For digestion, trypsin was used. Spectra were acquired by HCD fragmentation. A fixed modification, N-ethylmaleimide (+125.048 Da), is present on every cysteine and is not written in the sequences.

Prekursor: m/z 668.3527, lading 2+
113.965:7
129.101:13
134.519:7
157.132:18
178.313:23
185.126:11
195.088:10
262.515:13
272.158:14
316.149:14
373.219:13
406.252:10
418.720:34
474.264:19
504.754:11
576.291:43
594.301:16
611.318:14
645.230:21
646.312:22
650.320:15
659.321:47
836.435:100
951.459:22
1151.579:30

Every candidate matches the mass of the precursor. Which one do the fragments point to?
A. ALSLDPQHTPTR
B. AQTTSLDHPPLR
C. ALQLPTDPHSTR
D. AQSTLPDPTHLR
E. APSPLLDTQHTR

It's A: ALSLDPQHTPTR.

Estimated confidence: 99%
Matched peaks:
* 373.219 = y3
* 474.264 = y4
* 611.318 = y5
* 836.435 = y7
* 418.720 = y7(2+)
* 951.459 = y8
* 1151.579 = y10
* 576.291 = y10(2+)
* 185.126 = b2
* 272.158 = b3
* 594.301 = y5-NH3
* 157.132 = a2
* 316.149 = SLD internal